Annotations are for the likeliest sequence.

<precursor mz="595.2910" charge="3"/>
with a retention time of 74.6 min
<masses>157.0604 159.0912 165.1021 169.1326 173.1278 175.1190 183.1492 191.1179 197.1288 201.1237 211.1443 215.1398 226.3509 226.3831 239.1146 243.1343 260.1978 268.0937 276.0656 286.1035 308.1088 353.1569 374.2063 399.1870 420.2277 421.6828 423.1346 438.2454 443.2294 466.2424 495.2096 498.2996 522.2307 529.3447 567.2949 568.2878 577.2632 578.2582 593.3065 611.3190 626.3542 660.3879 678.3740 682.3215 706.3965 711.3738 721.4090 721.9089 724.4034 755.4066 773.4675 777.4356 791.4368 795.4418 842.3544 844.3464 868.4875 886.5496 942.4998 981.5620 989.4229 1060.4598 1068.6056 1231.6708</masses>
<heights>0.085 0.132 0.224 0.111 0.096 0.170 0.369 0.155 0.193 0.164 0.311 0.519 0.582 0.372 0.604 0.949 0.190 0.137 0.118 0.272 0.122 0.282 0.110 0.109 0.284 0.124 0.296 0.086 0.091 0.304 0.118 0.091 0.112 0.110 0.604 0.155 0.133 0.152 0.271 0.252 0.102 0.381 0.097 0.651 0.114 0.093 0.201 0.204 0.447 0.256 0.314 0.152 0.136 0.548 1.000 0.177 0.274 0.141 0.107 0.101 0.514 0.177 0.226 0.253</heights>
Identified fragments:
260.20  y2 +LK
420.23  y3 +C[+57.0215]
567.29  y4 +F
682.32  y5 +D
842.35  y6 +C[+57.0215]
421.68  y6^2+
989.42  y7 +F
495.21  y7^2+
1060.46  y8 +A
611.32  b5
724.40  b6 +L
795.44  b7 +A
942.50  b8 +F
593.31  b5-18
706.40  b6-18
777.44  b7-18
423.13  internal FC[+57.0215]D
Match: KTFFSLAFC[+57.0215]DFC[+57.0215]LK - 0.99
Theoretical neutral mass: 1782.8473 Da | Precursor mass error: +2.1 ppm | Backbone bonds with an ion: 8 of 13 | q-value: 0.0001 | Protein: Serine/threonine-protein kinase A-Raf (ARAF, P10398) | Location: 104-117 | Observed mass: 1782.851 Da | Residues the ladder does not order: K1-S5, L13-K14
Probably co-isolated: IEVPLYSLLEQTHLK [z=3] - b2 243.13, y6 755.41, y7 868.49, y9 1068.61, y10 1231.67

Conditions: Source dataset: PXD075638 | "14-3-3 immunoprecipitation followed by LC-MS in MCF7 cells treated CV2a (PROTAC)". The sample is from Homo sapiens. Pan-14-3-3 antibody immunoprecipitation from 1 mg lysate on protein A/G magnetic beads, on-bead trypsin digestion, C18 desalting; nanoLC C18 50 cm, 68 min gradient, Orbitrap Exploris 480, DDA HCD positive mode. Recorded for this sample: strain: MCF7; material: cells; extract: pan-14-3-3 immunoprecipitation. The digest was prepared with trypsin. Setup: Orbitrap Exploris 480, HCD.